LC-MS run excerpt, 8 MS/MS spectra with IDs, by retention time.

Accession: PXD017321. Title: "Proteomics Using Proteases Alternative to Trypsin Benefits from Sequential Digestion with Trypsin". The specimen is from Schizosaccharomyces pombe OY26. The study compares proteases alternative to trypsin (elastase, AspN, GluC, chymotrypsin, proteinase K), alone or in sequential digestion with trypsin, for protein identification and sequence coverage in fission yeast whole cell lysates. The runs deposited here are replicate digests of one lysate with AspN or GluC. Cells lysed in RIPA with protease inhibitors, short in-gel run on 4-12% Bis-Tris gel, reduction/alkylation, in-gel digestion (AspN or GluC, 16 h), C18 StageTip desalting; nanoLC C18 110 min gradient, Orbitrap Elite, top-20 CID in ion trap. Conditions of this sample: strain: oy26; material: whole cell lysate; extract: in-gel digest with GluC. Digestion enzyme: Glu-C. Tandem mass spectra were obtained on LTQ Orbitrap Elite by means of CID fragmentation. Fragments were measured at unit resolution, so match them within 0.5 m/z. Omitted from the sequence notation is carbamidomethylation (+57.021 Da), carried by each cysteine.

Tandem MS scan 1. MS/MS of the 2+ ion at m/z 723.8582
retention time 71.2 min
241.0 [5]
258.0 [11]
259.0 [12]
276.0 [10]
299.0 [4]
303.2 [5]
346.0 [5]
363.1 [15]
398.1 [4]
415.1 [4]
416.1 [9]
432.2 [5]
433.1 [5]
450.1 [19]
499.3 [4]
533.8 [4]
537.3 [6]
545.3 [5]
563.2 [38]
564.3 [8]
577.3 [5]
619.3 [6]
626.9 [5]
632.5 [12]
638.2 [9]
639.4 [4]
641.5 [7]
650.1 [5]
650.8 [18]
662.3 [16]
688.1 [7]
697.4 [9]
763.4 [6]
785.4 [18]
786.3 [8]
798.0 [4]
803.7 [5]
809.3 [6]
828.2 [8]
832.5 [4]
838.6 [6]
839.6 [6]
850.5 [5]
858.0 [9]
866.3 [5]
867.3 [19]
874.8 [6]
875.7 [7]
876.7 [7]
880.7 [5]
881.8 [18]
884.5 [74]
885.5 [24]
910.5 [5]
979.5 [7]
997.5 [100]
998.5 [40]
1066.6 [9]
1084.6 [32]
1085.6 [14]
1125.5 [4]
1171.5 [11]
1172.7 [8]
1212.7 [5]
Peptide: FSSSKTFVLSSQE
Estimated probability: 99%
Mods: none; Elemental formula: C64H99N15O23; Source protein: UPF0039 protein C11D3.02c (SPAC11D3.02c, Q10081)
Identified fragments:
241.0 [5] [none]
258.0 [11] [y(2)-H2O]
259.0 [12] [y(2)-NH3]
276.0 [10] [y(2)]
299.0 [4] [none]
303.2 [5] [none]
346.0 [5] [y(3)-NH3]
363.1 [15] [y(3)]
398.1 [4] [none]
415.1 [4] [none]
416.1 [9] [none]
432.2 [5] [none]
433.1 [5] [none]
450.1 [19] [y(4)]
499.3 [4] [none]
533.8 [4] [none]
537.3 [6] [b(5)]
545.3 [5] [y(5)-H2O]
563.2 [38] [y(5)]
564.3 [8] [y(5) M+1]
577.3 [5] [none]
619.3 [6] [none]
626.9 [5] [none]
632.5 [12] [none]
638.2 [9] [b(6)]
639.4 [4] [b(6) M+1]
641.5 [7] [none]
650.1 [5] [none]
650.8 [18] [y(12)++ or b(12)++]
662.3 [16] [y(6)]
688.1 [7] [none]
697.4 [9] [none]
763.4 [6] [none]
785.4 [18] [b(7)]
786.3 [8] [b(7) M+1]
798.0 [4] [none]
803.7 [5] [none]
809.3 [6] [none]
828.2 [8] [none]
832.5 [4] [none]
838.6 [6] [none]
839.6 [6] [none]
850.5 [5] [none]
858.0 [9] [none]
866.3 [5] [b(8)-H2O]
867.3 [19] [b(8)-NH3]
874.8 [6] [none]
875.7 [7] [none]
876.7 [7] [none]
880.7 [5] [none]
881.8 [18] [none]
884.5 [74] [b(8)]
885.5 [24] [b(8) M+1]
910.5 [5] [y(8)]
979.5 [7] [b(9)-H2O]
997.5 [100] [b(9)]
998.5 [40] [b(9) M+1]
1066.6 [9] [b(10)-H2O]
1084.6 [32] [b(10)]
1085.6 [14] [b(10) M+1]
1125.5 [4] [y(10)]
1171.5 [11] [b(11)]
1172.7 [8] [none]
1212.7 [5] [y(11)]

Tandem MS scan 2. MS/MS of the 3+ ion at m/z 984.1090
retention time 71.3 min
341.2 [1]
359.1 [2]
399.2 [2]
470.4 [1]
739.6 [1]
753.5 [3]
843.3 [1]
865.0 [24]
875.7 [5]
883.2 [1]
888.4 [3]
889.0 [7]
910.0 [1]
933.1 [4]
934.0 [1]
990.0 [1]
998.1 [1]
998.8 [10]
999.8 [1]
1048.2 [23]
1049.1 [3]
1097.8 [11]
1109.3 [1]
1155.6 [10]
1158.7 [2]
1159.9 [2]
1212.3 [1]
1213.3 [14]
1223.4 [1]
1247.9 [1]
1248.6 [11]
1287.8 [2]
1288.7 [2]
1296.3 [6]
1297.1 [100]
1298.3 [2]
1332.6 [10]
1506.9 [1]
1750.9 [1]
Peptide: TGEAPADDVVMDEDASVSQVQRHHVEE
Estimated probability: 90%
Mods: none; Elemental formula: C120H188N36O49S; Source protein: Cell division cycle protein 48 (cdc48, Q9P3A7)
Identified fragments:
341.2 [1] [none]
359.1 [2] [b(4)]
399.2 [2] [none]
470.4 [1] [none]
739.6 [1] [none]
753.5 [3] [y(13)++]
843.3 [1] [none]
865.0 [24] [y(23)+++]
875.7 [5] [y(15)++]
883.2 [1] [none]
888.4 [3] [y(24)+++]
889.0 [7] [none]
910.0 [1] [none]
933.1 [4] [y(16)++]
934.0 [1] [none]
990.0 [1] [none]
998.1 [1] [none]
998.8 [10] [y(17)++]
999.8 [1] [none]
1048.2 [23] [y(18)++]
1049.1 [3] [none]
1097.8 [11] [y(19)++]
1109.3 [1] [none]
1155.6 [10] [none]
1158.7 [2] [none]
1159.9 [2] [none]
1212.3 [1] [none]
1213.3 [14] [none]
1223.4 [1] [none]
1247.9 [1] [none]
1248.6 [11] [y(10)]
1287.8 [2] [none]
1288.7 [2] [none]
1296.3 [6] [none]
1297.1 [100] [none]
1298.3 [2] [none]
1332.6 [10] [none]
1506.9 [1] [none]
1750.9 [1] [none]

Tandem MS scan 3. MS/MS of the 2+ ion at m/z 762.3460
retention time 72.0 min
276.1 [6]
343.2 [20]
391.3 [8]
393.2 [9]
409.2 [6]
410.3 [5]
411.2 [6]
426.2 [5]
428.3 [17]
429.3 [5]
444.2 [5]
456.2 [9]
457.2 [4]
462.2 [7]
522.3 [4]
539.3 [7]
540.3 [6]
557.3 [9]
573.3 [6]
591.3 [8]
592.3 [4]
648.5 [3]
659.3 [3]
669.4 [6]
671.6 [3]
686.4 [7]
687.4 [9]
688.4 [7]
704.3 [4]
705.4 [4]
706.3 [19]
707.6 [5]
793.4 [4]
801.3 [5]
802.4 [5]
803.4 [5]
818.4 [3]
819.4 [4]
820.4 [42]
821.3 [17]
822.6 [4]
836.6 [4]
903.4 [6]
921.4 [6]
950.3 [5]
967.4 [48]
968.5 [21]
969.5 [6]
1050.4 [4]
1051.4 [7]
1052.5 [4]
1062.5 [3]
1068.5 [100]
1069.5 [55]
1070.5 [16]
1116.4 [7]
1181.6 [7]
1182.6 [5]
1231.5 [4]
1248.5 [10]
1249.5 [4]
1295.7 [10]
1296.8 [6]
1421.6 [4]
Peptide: IDNITFNDEADKE
Estimated probability: 99%
Mods: none; Elemental formula: C64H98N16O27; Source protein: 25S rRNA (cytosine-C(5))-methyltransferase nop2 (nop2, O94268)
Identified fragments:
276.1 [6] [y(2)]
343.2 [20] [b(3)]
391.3 [8] [y(3)]
393.2 [9] [none]
409.2 [6] [none]
410.3 [5] [none]
411.2 [6] [none]
426.2 [5] [none]
428.3 [17] [a(4)]
429.3 [5] [none]
444.2 [5] [y(4)-H2O]
456.2 [9] [b(4)]
457.2 [4] [b(4) M+1]
462.2 [7] [y(4)]
522.3 [4] [none]
539.3 [7] [b(5)-H2O]
540.3 [6] [none]
557.3 [9] [b(5)]
573.3 [6] [y(5)-H2O]
591.3 [8] [y(5)]
592.3 [4] [y(5) M+1]
648.5 [3] [none]
659.3 [3] [none]
669.4 [6] [none]
671.6 [3] [none]
686.4 [7] [b(6)-H2O]
687.4 [9] [b(6)-NH3]
688.4 [7] [none]
704.3 [4] [b(6)]
705.4 [4] [none]
706.3 [19] [y(6)]
707.6 [5] [none]
793.4 [4] [none]
801.3 [5] [b(7)-NH3]
802.4 [5] [y(7)-H2O]
803.4 [5] [y(7)-NH3]
818.4 [3] [b(7)]
819.4 [4] [none]
820.4 [42] [y(7)]
821.3 [17] [y(7) M+1]
822.6 [4] [none]
836.6 [4] [none]
903.4 [6] [none]
921.4 [6] [none]
950.3 [5] [none]
967.4 [48] [y(8)]
968.5 [21] [y(8) M+1]
969.5 [6] [none]
1050.4 [4] [y(9)-H2O]
1051.4 [7] [y(9)-NH3]
1052.5 [4] [y(9)-NH3 M+1]
1062.5 [3] [b(9)]
1068.5 [100] [y(9)]
1069.5 [55] [y(9) M+1]
1070.5 [16] [none]
1116.4 [7] [b(10)-NH3]
1181.6 [7] [y(10)]
1182.6 [5] [y(10) M+1]
1231.5 [4] [b(11)-NH3]
1248.5 [10] [b(11)]
1249.5 [4] [b(11) M+1]
1295.7 [10] [y(11)]
1296.8 [6] [y(11) M+1]
1421.6 [4] [none]

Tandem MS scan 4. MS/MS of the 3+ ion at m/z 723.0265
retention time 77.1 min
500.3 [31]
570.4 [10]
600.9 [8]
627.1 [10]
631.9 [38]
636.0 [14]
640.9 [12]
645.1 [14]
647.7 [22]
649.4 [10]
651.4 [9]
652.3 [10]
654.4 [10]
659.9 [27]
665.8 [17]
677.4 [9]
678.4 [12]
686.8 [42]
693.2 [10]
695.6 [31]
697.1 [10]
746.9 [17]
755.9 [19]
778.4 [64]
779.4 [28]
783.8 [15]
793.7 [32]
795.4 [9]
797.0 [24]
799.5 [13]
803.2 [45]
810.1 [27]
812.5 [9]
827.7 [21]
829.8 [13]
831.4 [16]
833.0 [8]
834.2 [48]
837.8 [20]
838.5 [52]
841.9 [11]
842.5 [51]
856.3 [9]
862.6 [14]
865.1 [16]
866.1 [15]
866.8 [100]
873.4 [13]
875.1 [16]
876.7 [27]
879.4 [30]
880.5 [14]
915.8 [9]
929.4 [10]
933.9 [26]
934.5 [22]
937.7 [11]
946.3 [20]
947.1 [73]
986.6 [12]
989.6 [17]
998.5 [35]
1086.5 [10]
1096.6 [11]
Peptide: ATQDFPRGGASSLTPLEYKE
Estimated probability: 90%
Mods: none; Elemental formula: C95H147N25O33; Source protein: rRNA biogenesis protein rrp5 (rrp5, O74835)
Identified fragments:
500.3 [31] [none]
570.4 [10] [none]
600.9 [8] [none]
627.1 [10] [none]
631.9 [38] [none]
636.0 [14] [none]
640.9 [12] [none]
645.1 [14] [b(13)++]
647.7 [22] [none]
649.4 [10] [none]
651.4 [9] [none]
652.3 [10] [none]
654.4 [10] [none]
659.9 [27] [none]
665.8 [17] [none]
677.4 [9] [none]
678.4 [12] [none]
686.8 [42] [none]
693.2 [10] [none]
695.6 [31] [b(14)++]
697.1 [10] [none]
746.9 [17] [none]
755.9 [19] [none]
778.4 [64] [y(6)]
779.4 [28] [y(6) M+1]
783.8 [15] [none]
793.7 [32] [none]
795.4 [9] [none]
797.0 [24] [none]
799.5 [13] [none]
803.2 [45] [y(15)++]
810.1 [27] [none]
812.5 [9] [none]
827.7 [21] [none]
829.8 [13] [none]
831.4 [16] [none]
833.0 [8] [none]
834.2 [48] [none]
837.8 [20] [none]
838.5 [52] [none]
841.9 [11] [none]
842.5 [51] [none]
856.3 [9] [none]
862.6 [14] [none]
865.1 [16] [b(17)++]
866.1 [15] [none]
866.8 [100] [none]
873.4 [13] [b(8)]
875.1 [16] [none]
876.7 [27] [y(16)++]
879.4 [30] [y(7)]
880.5 [14] [y(7) M+1]
915.8 [9] [none]
929.4 [10] [none]
933.9 [26] [y(17)++]
934.5 [22] [none]
937.7 [11] [none]
946.3 [20] [none]
947.1 [73] [none]
986.6 [12] [none]
989.6 [17] [none]
998.5 [35] [none]
1086.5 [10] [none]
1096.6 [11] [none]

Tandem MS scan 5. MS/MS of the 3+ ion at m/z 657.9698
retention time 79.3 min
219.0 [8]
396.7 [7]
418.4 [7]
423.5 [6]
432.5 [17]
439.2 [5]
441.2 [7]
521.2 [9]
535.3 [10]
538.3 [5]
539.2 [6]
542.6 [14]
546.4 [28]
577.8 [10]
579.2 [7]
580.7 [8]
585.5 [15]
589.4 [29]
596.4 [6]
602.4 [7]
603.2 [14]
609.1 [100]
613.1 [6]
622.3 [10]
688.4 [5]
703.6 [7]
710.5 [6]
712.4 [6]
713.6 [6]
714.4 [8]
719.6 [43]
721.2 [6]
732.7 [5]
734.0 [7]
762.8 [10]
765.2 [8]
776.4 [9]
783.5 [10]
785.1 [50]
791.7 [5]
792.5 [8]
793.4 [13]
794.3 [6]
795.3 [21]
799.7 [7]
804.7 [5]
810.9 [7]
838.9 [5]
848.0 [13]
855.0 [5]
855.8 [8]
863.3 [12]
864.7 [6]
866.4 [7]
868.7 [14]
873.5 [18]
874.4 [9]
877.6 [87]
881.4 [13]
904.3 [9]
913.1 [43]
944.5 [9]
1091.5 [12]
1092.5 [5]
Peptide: MQASGTFSAPKAPYMGQAE
Estimated probability: 90%
Mods: none; Elemental formula: C85H130N22O28S2; Source protein: Clathrin light chain (clc1, Q9USP6)
Identified fragments:
219.0 [8] [y(2)]
396.7 [7] [none]
418.4 [7] [b(4)]
423.5 [6] [none]
432.5 [17] [b(9)-H2O++]
439.2 [5] [none]
441.2 [7] [b(9)++]
521.2 [9] [none]
535.3 [10] [y(5)]
538.3 [5] [none]
539.2 [6] [none]
542.6 [14] [none]
546.4 [28] [y(10)++]
577.8 [10] [none]
579.2 [7] [none]
580.7 [8] [b(12)-NH3++ or b(12)-H2O++]
585.5 [15] [none]
589.4 [29] [b(12)++]
596.4 [6] [none]
602.4 [7] [none]
603.2 [14] [none]
609.1 [100] [none]
613.1 [6] [none]
622.3 [10] [none]
688.4 [5] [none]
703.6 [7] [none]
710.5 [6] [none]
712.4 [6] [none]
713.6 [6] [none]
714.4 [8] [none]
719.6 [43] [b(14)++]
721.2 [6] [none]
732.7 [5] [none]
734.0 [7] [none]
762.8 [10] [none]
765.2 [8] [none]
776.4 [9] [none]
783.5 [10] [none]
785.1 [50] [b(15)++]
791.7 [5] [none]
792.5 [8] [none]
793.4 [13] [b(8)-NH3]
794.3 [6] [b(8)-NH3 M+1]
795.3 [21] [y(7)]
799.7 [7] [none]
804.7 [5] [none]
810.9 [7] [none]
838.9 [5] [none]
848.0 [13] [y(17)-H2O++]
855.0 [5] [none]
855.8 [8] [none]
863.3 [12] [b(9)-H2O]
864.7 [6] [none]
866.4 [7] [y(8)]
868.7 [14] [b(17)-H2O++]
873.5 [18] [none]
874.4 [9] [none]
877.6 [87] [b(17)++]
881.4 [13] [b(9)]
904.3 [9] [b(18)-H2O++ or b(18)-NH3++]
913.1 [43] [b(18)++]
944.5 [9] [none]
1091.5 [12] [y(10)]
1092.5 [5] [y(10) M+1]

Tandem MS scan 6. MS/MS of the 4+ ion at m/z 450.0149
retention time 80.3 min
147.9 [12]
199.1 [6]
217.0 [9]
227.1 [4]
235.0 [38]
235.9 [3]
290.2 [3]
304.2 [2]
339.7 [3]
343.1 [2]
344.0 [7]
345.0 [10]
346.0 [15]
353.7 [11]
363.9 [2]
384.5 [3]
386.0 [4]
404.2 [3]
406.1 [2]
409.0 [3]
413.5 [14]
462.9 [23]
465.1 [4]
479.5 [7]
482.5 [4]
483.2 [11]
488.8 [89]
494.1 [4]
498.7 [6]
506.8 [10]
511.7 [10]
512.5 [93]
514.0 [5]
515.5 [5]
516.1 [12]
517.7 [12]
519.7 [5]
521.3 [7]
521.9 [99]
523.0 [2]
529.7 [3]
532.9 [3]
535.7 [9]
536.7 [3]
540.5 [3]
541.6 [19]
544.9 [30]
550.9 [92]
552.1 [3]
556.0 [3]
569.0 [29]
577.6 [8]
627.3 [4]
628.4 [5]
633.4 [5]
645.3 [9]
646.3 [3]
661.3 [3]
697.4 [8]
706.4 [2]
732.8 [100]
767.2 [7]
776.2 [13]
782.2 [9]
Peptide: ISRHIVFAVLKQAVSE
Estimated probability: 99%
Mods: none; Elemental formula: C82H137N23O22; Source protein: NAD-dependent malic enzyme (mae2, P40375)
Identified fragments:
147.9 [12] [y(1)]
199.1 [6] [none]
217.0 [9] [y(2)-H2O]
227.1 [4] [none]
235.0 [38] [y(2)]
235.9 [3] [none]
290.2 [3] [none]
304.2 [2] [none]
339.7 [3] [none]
343.1 [2] [none]
344.0 [7] [none]
345.0 [10] [none]
346.0 [15] [none]
353.7 [11] [b(6)++]
363.9 [2] [none]
384.5 [3] [none]
386.0 [4] [none]
404.2 [3] [none]
406.1 [2] [none]
409.0 [3] [none]
413.5 [14] [none]
462.9 [23] [b(8)++]
465.1 [4] [none]
479.5 [7] [none]
482.5 [4] [none]
483.2 [11] [none]
488.8 [89] [b(13)+++]
494.1 [4] [b(4)]
498.7 [6] [none]
506.8 [10] [none]
511.7 [10] [none]
512.5 [93] [b(9)++]
514.0 [5] [none]
515.5 [5] [none]
516.1 [12] [none]
517.7 [12] [none]
519.7 [5] [none]
521.3 [7] [none]
521.9 [99] [b(14)+++]
523.0 [2] [none]
529.7 [3] [none]
532.9 [3] [none]
535.7 [9] [none]
536.7 [3] [none]
540.5 [3] [none]
541.6 [19] [none]
544.9 [30] [none]
550.9 [92] [b(15)+++]
552.1 [3] [none]
556.0 [3] [none]
569.0 [29] [b(10)++]
577.6 [8] [none]
627.3 [4] [none]
628.4 [5] [none]
633.4 [5] [none]
645.3 [9] [none]
646.3 [3] [none]
661.3 [3] [y(6)]
697.4 [8] [none]
706.4 [2] [b(6)]
732.8 [100] [b(13)++]
767.2 [7] [none]
776.2 [13] [none]
782.2 [9] [b(14)++]

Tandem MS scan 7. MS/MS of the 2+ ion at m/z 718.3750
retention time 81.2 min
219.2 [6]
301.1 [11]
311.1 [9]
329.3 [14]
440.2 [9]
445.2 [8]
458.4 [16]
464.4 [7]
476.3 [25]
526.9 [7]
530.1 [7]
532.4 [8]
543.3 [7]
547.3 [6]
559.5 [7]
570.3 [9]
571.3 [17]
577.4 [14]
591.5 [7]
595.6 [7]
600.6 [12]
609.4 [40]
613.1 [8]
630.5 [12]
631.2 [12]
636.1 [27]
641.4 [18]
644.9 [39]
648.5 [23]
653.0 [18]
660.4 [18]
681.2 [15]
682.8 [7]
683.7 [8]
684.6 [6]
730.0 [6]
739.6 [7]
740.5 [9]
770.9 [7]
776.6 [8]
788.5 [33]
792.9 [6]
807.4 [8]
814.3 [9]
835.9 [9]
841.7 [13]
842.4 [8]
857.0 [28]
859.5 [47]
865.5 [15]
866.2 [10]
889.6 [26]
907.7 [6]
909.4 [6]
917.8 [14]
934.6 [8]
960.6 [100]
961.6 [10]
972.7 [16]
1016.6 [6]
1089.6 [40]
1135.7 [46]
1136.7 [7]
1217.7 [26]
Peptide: NSVYLAKLAEQAE
Estimated probability: 99%
Mods: none; Elemental formula: C63H102N16O22; Source protein: Checkpoint signal transducer rad25 (rad25, P42657)
Identified fragments:
219.2 [6] [y(2)]
301.1 [11] [b(3)]
311.1 [9] [none]
329.3 [14] [none]
440.2 [9] [none]
445.2 [8] [none]
458.4 [16] [none]
464.4 [7] [b(4)]
476.3 [25] [y(4)]
526.9 [7] [none]
530.1 [7] [none]
532.4 [8] [none]
543.3 [7] [none]
547.3 [6] [y(5)]
559.5 [7] [none]
570.3 [9] [none]
571.3 [17] [none]
577.4 [14] [b(5)]
591.5 [7] [none]
595.6 [7] [none]
600.6 [12] [none]
609.4 [40] [b(11)++]
613.1 [8] [none]
630.5 [12] [none]
631.2 [12] [none]
636.1 [27] [none]
641.4 [18] [none]
644.9 [39] [b(12)++]
648.5 [23] [b(6)]
653.0 [18] [none]
660.4 [18] [y(6)]
681.2 [15] [none]
682.8 [7] [none]
683.7 [8] [none]
684.6 [6] [none]
730.0 [6] [none]
739.6 [7] [none]
740.5 [9] [none]
770.9 [7] [none]
776.6 [8] [b(7)]
788.5 [33] [y(7)]
792.9 [6] [none]
807.4 [8] [none]
814.3 [9] [none]
835.9 [9] [none]
841.7 [13] [none]
842.4 [8] [y(8)-NH3]
857.0 [28] [none]
859.5 [47] [y(8)]
865.5 [15] [none]
866.2 [10] [none]
889.6 [26] [b(8)]
907.7 [6] [none]
909.4 [6] [none]
917.8 [14] [none]
934.6 [8] [none]
960.6 [100] [b(9)]
961.6 [10] [b(9) M+1]
972.7 [16] [y(9)]
1016.6 [6] [none]
1089.6 [40] [b(10)]
1135.7 [46] [y(10)]
1136.7 [7] [y(10) M+1]
1217.7 [26] [b(11)]

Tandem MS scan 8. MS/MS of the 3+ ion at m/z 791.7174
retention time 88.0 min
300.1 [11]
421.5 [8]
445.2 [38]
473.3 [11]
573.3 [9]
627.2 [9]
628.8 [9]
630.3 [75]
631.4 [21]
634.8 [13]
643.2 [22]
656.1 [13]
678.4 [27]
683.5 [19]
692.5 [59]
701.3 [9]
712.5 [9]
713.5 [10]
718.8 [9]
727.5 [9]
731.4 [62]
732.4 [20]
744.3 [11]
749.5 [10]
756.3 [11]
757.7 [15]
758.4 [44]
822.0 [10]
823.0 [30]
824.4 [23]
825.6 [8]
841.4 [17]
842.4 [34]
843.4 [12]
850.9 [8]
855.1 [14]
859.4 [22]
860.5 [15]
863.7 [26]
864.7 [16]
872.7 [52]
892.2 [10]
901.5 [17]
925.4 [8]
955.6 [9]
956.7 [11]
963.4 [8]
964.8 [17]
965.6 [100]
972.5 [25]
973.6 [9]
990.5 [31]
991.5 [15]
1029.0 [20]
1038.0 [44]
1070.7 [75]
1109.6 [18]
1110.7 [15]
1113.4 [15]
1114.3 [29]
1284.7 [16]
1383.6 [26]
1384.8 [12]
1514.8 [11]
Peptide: LWMGSHPSGPSFVMQTGKPLSE
Estimated probability: 90%
Mods: none; Elemental formula: C106H161N27O31S2; Source protein: Mannose-6-phosphate isomerase (pmi40, O43014)
Identified fragments:
300.1 [11] [b(2)]
421.5 [8] [none]
445.2 [38] [y(4)]
473.3 [11] [none]
573.3 [9] [y(5)]
627.2 [9] [none]
628.8 [9] [none]
630.3 [75] [y(6)]
631.4 [21] [y(6) M+1]
634.8 [13] [none]
643.2 [22] [none]
656.1 [13] [none]
678.4 [27] [none]
683.5 [19] [b(13)-H2O++]
692.5 [59] [b(13)++]
701.3 [9] [none]
712.5 [9] [none]
713.5 [10] [none]
718.8 [9] [none]
727.5 [9] [none]
731.4 [62] [y(7)]
732.4 [20] [y(7) M+1]
744.3 [11] [none]
749.5 [10] [none]
756.3 [11] [none]
757.7 [15] [none]
758.4 [44] [none]
822.0 [10] [b(15)++]
823.0 [30] [none]
824.4 [23] [none]
825.6 [8] [none]
841.4 [17] [y(8)-H2O]
842.4 [34] [y(8)-NH3]
843.4 [12] [y(8)-NH3 M+1]
850.9 [8] [none]
855.1 [14] [none]
859.4 [22] [y(8)]
860.5 [15] [y(8) M+1]
863.7 [26] [none]
864.7 [16] [none]
872.7 [52] [b(16)++]
892.2 [10] [none]
901.5 [17] [none]
925.4 [8] [a(9)]
955.6 [9] [none]
956.7 [11] [none]
963.4 [8] [none]
964.8 [17] [none]
965.6 [100] [none]
972.5 [25] [none]
973.6 [9] [none]
990.5 [31] [y(9)]
991.5 [15] [y(9) M+1]
1029.0 [20] [none]
1038.0 [44] [none]
1070.7 [75] [none]
1109.6 [18] [none]
1110.7 [15] [none]
1113.4 [15] [b(21)++]
1114.3 [29] [none]
1284.7 [16] [b(12)]
1383.6 [26] [b(13)]
1384.8 [12] [b(13) M+1]
1514.8 [11] [b(14)]